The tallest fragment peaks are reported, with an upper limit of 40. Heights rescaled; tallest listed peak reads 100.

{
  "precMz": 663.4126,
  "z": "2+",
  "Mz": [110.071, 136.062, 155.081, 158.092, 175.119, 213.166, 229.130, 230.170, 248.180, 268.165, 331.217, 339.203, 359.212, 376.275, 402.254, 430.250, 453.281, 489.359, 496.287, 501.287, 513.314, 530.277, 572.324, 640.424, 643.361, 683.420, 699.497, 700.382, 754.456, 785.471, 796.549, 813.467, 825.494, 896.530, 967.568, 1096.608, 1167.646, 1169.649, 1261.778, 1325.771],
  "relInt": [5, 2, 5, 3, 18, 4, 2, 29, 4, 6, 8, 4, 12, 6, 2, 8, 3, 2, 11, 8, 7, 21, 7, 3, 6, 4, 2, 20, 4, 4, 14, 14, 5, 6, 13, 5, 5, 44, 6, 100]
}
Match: (tmt)-AGGDPPLLK(tmt)
How sure: good, 90%
Protein's organism: Homo sapiens | Observed mass: 1324.811 Da | Order taken from the database: G2-D4, P6-L7
Peak assignments: 376.275 is y1, 489.359 is y2, 699.497 is y4, 796.549 is y5, 513.314 is y8++, 530.277 is b4, 230.170 is tag ion

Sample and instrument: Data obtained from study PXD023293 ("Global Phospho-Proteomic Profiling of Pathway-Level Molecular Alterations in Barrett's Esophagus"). Species of origin: Homo sapiens. Sample conditions: material: esophageal biopsy; multiplexed: Barrett's esophagus, paired adjacent normal and non-Barrett's control biopsies. Proteins were proteolysed with trypsin. What were the spectra measured on? Q Exactive HF-X. Fragments with a clear isotope pattern were recalculated as singly charged ions.